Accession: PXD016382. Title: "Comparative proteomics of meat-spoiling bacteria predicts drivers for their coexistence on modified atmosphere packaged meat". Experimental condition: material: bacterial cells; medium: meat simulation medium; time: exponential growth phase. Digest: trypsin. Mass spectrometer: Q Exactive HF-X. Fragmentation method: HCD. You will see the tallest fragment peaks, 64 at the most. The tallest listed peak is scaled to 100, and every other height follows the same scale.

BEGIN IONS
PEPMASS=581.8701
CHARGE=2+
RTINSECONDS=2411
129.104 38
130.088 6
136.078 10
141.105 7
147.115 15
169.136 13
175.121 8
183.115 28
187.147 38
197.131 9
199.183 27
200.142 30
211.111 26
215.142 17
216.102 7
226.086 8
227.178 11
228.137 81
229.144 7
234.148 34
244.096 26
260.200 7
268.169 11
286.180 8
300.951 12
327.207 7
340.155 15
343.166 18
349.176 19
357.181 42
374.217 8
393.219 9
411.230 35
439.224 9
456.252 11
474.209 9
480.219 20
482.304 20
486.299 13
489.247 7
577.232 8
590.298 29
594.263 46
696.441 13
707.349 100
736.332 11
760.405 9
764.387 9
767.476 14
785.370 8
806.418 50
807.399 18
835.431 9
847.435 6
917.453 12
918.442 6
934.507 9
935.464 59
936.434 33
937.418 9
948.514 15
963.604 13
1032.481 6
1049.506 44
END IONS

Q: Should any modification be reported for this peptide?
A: Nope.

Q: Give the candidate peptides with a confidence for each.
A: KAPVAPIPEIK (high)

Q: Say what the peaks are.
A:
129.104: y1-H2O
200.142: b2
183.115: b2-NH3
482.304: y9 2+
147.115: y1
767.476: y7
696.441: y6
963.604: y9
486.299: y4
260.200: y2
130.088: y1-NH3
Probably co-isolated: INEVLNMDSK [z=2] - b2 228.137, y2 234.148, y3 349.176, b3 357.181, b4 456.252, y4 480.219, y5 594.263, y6 707.349, y7 806.418, y8 935.464, y9 1049.506